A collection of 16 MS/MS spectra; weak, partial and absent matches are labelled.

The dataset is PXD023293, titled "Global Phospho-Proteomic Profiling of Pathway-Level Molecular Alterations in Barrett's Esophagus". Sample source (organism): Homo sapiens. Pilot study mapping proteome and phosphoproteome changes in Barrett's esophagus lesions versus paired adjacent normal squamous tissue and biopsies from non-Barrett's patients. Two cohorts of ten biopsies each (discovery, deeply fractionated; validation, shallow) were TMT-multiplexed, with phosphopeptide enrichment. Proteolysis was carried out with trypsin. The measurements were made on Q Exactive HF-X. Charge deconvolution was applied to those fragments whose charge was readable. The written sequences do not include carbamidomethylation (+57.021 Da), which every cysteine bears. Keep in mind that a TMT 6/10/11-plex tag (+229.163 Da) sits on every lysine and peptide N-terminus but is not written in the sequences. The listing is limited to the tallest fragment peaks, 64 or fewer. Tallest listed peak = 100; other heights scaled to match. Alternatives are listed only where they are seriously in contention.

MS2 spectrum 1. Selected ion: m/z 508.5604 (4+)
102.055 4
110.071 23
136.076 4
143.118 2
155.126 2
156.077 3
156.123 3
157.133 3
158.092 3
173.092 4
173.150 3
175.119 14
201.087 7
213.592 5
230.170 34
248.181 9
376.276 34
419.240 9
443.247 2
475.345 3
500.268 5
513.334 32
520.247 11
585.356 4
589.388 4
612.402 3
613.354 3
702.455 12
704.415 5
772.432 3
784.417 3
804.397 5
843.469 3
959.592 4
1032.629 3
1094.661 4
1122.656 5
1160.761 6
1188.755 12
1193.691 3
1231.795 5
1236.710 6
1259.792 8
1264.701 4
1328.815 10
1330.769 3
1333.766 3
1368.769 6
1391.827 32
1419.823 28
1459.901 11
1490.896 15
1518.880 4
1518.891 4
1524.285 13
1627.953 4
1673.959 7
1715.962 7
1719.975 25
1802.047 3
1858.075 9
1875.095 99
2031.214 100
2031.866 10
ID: KDKEACVHK
Assignment confidence: 99%
Share of listed intensity explained: 50%
Order taken from the database: K1-D2, K3-E4
Peaks accounted for:
ion	m/z
precursor+	2031.214
y1+	376.276
intact tag	230.170
a6+	1391.827
y2+	513.334
b6+	1419.823
immonium H	110.071
a7+	1490.896
b4+	1188.755
b2+	702.455
b5+	1259.792
a4+	1160.761
a5+	1231.795
b7+	1518.891
immonium E	102.055
y5+	843.469
y3+	612.402
y4+	772.432

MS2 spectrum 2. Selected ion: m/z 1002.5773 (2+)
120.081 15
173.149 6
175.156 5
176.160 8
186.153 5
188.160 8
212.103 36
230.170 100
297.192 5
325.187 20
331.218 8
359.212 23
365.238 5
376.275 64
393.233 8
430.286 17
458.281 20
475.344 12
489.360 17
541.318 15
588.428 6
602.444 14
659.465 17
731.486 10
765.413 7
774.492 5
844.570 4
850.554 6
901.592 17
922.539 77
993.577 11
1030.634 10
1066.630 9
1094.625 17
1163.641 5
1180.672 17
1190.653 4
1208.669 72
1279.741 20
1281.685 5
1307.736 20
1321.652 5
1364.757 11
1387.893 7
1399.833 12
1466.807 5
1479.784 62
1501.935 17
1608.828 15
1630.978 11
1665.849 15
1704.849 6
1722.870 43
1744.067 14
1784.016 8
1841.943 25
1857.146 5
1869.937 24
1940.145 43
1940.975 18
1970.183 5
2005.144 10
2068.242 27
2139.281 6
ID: EVM(ox)PSIQSLDALVK
Assignment confidence: 99%
Share of listed intensity explained: 28%
Order taken from the database: P4-L9
Peaks accounted for:
ion	m/z
intact tag	230.170
y1+	376.275
b1+	359.212
b2+	458.281
y4+	659.465
a2+	430.286
b3-CH4SO+	541.318
y11+	1399.833
y2+	475.344
precursor-H2O++	993.577
a1+	331.218
y3+	588.428
y5+	774.492
b10-CH4SO+	1281.685

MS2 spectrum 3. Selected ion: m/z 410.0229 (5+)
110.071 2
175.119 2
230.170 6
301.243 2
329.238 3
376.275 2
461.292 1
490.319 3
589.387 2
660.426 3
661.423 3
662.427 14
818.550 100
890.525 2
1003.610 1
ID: VHTVVDRPQQPM(ox)THR
Assignment confidence: 60%
Next best: something else - 40%
Peaks accounted for:
ion	m/z
intact tag	230.170
b1+	329.238
immonium H	110.071
y1+	175.119
a1+	301.243

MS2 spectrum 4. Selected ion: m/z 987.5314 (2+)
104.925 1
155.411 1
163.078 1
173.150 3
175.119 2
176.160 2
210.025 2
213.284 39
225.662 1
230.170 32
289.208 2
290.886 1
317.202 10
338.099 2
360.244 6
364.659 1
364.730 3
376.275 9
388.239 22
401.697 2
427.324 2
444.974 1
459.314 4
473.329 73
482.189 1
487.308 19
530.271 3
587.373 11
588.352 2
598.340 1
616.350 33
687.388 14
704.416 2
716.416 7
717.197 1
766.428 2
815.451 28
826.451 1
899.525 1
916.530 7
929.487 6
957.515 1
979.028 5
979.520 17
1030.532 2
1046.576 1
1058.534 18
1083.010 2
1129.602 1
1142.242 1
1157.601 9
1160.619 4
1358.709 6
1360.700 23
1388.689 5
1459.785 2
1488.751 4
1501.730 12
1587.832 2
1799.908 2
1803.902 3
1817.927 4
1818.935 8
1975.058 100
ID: SAVEAQNEVTENPK
Assignment confidence: 99%
Share of listed intensity explained: 56%
Order taken from the database: none
Peaks accounted for:
ion	m/z
y2+	473.329
b4+	616.350
intact tag	230.170
b6+	815.451
b2+	388.239
b3+	487.308
b8+	1058.534
b5+	687.388
b12+	1501.730
y3+	587.373
b1+	317.202
b9+	1157.601
y1+	376.275
y4+	716.416
y6+	916.530
y10+	1358.709
b7+	929.487
a2+	360.244
a3+	459.314
a8+	1030.532
a4+	588.352
a1+	289.208
a9+	1129.602
b4-H2O+	598.340

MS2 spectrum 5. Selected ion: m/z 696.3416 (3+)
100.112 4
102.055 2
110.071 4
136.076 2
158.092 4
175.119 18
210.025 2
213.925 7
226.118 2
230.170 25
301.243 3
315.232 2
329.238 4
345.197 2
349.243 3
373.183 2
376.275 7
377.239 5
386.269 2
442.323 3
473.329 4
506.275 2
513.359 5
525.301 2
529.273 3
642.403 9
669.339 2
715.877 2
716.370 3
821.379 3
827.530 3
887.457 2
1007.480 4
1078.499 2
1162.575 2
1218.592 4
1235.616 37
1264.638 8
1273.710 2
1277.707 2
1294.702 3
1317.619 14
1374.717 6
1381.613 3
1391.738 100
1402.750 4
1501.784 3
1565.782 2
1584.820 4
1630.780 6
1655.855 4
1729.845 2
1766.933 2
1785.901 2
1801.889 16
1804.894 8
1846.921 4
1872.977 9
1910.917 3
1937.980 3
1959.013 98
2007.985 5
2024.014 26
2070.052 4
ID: VLAEM(ox)REQYEAM(ox)AER
Assignment confidence: 90%
Share of listed intensity explained: 17%
Order taken from the database: M5-A11, M12-E14
Peaks accounted for:
ion	m/z
intact tag	230.170
y1+	175.119
b4+	642.403
b3+	513.359
b1+	329.238
y1-NH3+	158.092
a1+	301.243
y5-CH4SO+	529.273
b2+	442.323
y11-CH4SO+	1381.613
b11-CH4SO+	1501.784
y7-CH4SO+	821.379
immonium Y	136.076
immonium E	102.055
b11+	1565.782

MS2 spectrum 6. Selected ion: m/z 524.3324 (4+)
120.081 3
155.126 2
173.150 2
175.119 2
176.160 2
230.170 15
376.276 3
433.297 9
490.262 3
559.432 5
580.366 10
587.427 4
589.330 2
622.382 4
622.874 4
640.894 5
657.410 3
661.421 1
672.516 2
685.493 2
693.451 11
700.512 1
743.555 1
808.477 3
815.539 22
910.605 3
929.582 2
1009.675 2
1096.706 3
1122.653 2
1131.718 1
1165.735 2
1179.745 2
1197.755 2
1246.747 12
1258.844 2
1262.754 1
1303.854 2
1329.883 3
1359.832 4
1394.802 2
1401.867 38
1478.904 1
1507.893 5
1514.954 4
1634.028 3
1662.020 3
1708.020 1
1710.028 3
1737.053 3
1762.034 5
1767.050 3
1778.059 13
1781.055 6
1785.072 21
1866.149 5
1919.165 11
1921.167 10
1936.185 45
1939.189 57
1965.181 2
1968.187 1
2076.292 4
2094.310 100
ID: KLDNKDLFGK
Assignment confidence: 99%
Share of listed intensity explained: 49%
Order taken from the database: none
Peaks accounted for:
ion	m/z
precursor+	2094.310
b6+	1401.867
b3+	815.539
intact tag	230.170
y4+	693.451
y3+	580.366
y2+	433.297
a1+	559.432
y9+	1507.893
b7+	1514.954
b1+	587.427
y1+	376.276
y5+	808.477
b8+	1662.020
a8+	1634.028
immonium F	120.081
a2+	672.516
b4+	929.582
y6+	1165.735
y8+	1394.802
b2+	700.512
y7-NH3+	1262.754

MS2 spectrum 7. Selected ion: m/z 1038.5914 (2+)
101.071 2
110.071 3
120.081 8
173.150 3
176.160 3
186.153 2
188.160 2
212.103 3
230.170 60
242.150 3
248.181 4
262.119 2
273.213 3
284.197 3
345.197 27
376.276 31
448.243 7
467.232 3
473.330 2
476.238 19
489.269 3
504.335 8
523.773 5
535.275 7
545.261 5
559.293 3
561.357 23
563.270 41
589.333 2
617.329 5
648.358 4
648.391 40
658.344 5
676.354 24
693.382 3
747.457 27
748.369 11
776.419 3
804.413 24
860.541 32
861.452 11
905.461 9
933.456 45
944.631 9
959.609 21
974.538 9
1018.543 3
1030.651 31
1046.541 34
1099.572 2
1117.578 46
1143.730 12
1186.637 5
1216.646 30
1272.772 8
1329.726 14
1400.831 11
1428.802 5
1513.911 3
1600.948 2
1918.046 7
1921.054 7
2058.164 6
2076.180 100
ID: DMSIQELAVLVSGQK
Assignment confidence: 99%
Share of listed intensity explained: 86%
Order taken from the database: none
Peaks accounted for:
ion	m/z
precursor+	2076.180
intact tag	230.170
b8+	1117.578
b6+	933.456
b3+	563.270
y4+	648.391
b7+	1046.541
y6+	860.541
y8+	1030.651
y1+	376.276
b9+	1216.646
y5+	747.457
b1+	345.197
b4+	676.354
b5+	804.413
y3+	561.357
y7+	959.609
b2+	476.238
b10+	1329.726
y9+	1143.730
y11+	1400.831
a6+	905.461
y2+	504.335
y10+	1272.772
a2+	448.243
a3+	535.275
b11+	1428.802
b3-H2O+	545.261
b4-H2O+	658.344
a4+	648.358
y12+	1513.911
a5+	776.419
a7+	1018.543
IQ internal	242.150
LAV internal	284.197
immonium Q	101.071
b8-H2O+	1099.572
y13+	1600.948

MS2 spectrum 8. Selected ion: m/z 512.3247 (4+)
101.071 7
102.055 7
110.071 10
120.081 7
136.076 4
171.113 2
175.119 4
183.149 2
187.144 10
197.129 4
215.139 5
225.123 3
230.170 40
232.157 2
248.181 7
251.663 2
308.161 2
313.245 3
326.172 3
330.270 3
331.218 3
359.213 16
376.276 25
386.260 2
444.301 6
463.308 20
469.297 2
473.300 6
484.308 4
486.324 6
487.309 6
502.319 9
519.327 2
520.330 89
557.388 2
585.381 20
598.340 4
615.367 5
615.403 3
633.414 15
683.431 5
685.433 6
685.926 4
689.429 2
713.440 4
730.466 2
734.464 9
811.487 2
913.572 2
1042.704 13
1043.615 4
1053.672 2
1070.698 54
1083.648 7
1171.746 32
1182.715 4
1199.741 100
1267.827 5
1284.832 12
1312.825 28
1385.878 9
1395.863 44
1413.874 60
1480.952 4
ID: ELIQKELTIGSK
Assignment confidence: 99%
Share of listed intensity explained: 86%
Order taken from the database: none
Peaks accounted for:
ion	m/z
b6+	1199.741
y3+	520.330
b8+	1413.874
b5+	1070.698
b8-H2O+	1395.863
intact tag	230.170
a6+	1171.746
b7+	1312.825
y1+	376.276
b3+	585.381
y2+	463.308
b1+	359.213
y4+	633.414
a5+	1042.704
a7+	1284.832
LT-CO internal	187.144
y5+	734.464
a8+	1385.878
y3-H2O+	502.319
immonium Q	101.071
immonium E	102.055
KE internal	487.309
a2+	444.301
QK internal	486.324
LT internal	215.139
QKE internal	615.367
b4+	713.440
LT-H2O internal	197.129
b6-NH3+	1182.715
y4-H2O+	615.403
a1+	331.218
b5-NH3+	1053.672
KE-H2O internal	469.297
a3+	557.388
IG internal	171.113
y2++	232.157
y3-H2O++	251.663

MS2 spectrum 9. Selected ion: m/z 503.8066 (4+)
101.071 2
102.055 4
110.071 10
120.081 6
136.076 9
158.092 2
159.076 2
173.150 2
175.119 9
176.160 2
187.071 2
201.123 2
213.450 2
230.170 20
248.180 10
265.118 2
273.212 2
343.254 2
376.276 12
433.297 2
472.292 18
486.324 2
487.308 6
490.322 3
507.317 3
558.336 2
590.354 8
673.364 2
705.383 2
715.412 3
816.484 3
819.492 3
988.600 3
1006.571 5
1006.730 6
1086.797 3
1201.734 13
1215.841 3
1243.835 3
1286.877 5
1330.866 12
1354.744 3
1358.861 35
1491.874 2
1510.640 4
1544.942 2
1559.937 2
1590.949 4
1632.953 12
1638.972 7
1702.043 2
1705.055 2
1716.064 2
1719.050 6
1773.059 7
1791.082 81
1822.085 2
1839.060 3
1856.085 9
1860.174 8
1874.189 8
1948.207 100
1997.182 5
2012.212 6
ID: AKKVEDM(ox)MK
Assignment confidence: 85%
Next best: something else - 15%
Share of listed intensity explained: 21%
Order taken from the database: A1-K2, K3-E5
Peaks accounted for:
ion	m/z
b6+	1358.861
intact tag	230.170
y1+	376.276
a6+	1330.866
y3-CH4SO+	590.354
precursor+	2012.212
immonium E	102.055
b5+	1243.835
y2+	507.317
a5+	1215.841
y7+	1354.744
y4-CH4SO+	705.383
a1+	273.212

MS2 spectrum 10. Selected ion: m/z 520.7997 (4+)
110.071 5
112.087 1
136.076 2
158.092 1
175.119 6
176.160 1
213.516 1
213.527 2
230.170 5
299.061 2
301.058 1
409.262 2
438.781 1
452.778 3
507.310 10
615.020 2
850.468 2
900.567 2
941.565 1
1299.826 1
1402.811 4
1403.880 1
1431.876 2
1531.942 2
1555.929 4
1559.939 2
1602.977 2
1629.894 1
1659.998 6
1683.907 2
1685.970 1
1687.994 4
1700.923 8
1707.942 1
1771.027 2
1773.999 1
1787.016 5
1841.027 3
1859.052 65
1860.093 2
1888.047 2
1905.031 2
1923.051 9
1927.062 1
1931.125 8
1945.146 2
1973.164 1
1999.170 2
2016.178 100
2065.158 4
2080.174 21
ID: TEGAEKKQQM(ox)AR
Assignment confidence: 90%
Share of listed intensity explained: 18%
Order taken from the database: T1-K7, M10-A11
Peaks accounted for:
ion	m/z
precursor+	2080.174
a9+	1659.998
y1+	175.119
intact tag	230.170
b9+	1687.994
b8+	1559.939
a8+	1531.942
b10-CH4SO+	1771.027
b7+	1431.876
b11-H2O+	1888.047
y1-NH3+	158.092
y7-CH4SO+	1299.826
a7+	1403.880
y11-CH4SO+	1685.970
immonium R-NH3	112.087

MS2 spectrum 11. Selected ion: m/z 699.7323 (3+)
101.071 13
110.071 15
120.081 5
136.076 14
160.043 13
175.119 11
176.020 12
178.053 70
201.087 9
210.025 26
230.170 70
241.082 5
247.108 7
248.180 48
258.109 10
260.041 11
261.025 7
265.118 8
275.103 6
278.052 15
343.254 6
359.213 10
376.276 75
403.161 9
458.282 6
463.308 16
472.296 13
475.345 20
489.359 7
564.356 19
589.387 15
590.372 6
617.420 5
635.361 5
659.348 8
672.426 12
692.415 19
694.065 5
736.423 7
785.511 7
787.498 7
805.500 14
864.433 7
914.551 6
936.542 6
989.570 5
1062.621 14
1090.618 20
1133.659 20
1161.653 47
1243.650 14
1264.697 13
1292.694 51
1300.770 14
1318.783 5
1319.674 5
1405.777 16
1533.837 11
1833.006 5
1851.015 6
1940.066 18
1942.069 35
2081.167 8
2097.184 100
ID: unidentified

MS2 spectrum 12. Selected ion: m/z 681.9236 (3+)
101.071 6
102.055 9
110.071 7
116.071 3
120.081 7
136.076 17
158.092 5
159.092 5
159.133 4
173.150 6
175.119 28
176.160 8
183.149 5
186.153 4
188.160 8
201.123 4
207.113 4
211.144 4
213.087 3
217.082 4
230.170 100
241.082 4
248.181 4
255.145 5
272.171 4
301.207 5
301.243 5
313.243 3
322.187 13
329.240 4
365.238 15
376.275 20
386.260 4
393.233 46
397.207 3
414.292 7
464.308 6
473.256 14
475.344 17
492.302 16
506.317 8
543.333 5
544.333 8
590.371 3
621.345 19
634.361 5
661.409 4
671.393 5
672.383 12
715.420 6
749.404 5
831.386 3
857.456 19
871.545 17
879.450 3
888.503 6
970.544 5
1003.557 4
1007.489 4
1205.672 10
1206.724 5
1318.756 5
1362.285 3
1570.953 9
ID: no confident match

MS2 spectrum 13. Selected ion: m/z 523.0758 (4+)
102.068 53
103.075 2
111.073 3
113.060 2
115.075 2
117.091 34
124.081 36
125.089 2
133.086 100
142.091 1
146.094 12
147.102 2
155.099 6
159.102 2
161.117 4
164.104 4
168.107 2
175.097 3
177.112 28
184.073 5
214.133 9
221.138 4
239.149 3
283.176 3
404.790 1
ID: unknown

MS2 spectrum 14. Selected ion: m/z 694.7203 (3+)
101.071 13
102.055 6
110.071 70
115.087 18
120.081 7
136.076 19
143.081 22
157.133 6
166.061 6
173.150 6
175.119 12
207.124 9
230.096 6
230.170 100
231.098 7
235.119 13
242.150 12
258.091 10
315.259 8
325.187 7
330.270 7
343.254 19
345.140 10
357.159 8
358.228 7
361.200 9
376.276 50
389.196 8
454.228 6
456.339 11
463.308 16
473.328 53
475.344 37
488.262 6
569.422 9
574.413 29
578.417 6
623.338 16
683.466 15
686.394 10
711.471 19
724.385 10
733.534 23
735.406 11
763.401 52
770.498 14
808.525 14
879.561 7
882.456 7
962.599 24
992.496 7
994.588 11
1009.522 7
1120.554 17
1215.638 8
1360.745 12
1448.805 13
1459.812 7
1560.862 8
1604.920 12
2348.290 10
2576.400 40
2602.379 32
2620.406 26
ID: none found

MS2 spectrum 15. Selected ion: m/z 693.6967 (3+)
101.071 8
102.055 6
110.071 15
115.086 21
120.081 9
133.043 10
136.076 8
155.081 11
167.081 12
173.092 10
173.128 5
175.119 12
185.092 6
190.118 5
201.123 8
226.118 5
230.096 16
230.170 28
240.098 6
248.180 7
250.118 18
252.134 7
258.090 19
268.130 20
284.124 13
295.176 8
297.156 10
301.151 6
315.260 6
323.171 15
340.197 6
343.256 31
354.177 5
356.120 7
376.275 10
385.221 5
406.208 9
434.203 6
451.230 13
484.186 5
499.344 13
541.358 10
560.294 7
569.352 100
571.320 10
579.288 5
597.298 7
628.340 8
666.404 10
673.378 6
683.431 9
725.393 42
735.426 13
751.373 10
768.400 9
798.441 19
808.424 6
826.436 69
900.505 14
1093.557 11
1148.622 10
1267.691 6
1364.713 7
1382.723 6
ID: unidentified

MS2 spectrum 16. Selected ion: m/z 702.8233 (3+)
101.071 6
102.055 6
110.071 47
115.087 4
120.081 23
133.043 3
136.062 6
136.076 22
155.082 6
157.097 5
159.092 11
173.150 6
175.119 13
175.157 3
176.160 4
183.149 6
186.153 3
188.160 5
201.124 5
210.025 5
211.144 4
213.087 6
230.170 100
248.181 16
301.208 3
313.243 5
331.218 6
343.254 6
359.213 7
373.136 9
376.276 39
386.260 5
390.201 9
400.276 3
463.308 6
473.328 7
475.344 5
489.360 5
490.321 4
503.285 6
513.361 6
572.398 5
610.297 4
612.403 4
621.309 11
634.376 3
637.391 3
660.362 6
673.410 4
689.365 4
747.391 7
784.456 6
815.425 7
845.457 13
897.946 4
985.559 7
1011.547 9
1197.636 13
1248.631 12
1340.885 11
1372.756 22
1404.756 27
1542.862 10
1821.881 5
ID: GLPKVLPKLPK
Assignment confidence: 30%
Next best: something else - 70%
Peaks accounted for:
ion	m/z
intact tag	230.170
y1+	376.276
y2+	473.328
b2+	400.276